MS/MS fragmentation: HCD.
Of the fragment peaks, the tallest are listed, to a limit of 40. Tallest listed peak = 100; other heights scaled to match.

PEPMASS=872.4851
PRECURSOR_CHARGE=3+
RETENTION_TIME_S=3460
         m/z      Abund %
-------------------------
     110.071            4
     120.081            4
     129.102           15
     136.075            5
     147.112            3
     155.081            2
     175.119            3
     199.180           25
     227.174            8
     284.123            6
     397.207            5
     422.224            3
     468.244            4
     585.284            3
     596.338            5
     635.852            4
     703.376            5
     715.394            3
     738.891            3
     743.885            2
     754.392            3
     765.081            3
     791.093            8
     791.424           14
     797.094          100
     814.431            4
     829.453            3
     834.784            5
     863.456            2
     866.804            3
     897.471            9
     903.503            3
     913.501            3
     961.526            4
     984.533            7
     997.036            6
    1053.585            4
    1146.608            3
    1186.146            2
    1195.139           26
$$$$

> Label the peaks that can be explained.
ion	m/z
y1 +K	147.112
y4 +TSS	422.224
y5 +Y	585.284
y7 +TK	814.431
y8 +V	913.501
y9 +A	984.533
y12++ +GTK	635.852
y14++ +SE	743.885
y17++ +HAV	897.471
y18++ +K	961.526
y19++ +A	997.036
y20++ +L	1053.585
y22++ +GE	1146.608
y23++ +P	1195.139
y23+++	797.094
y24+++ +L	834.784
b2 +LL	227.174
y1-H2O	129.102
a2	199.180
parent-NH3+++	866.804
int. PGE	284.123
int. LPGE	397.207
int. PGELA	468.244
int. PGELAK	596.338
imm(H)	110.071
imm(Y)	136.075

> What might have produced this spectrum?
LLPGELAKHAVSEGTKAVTKYTSSK
Reliability: 99%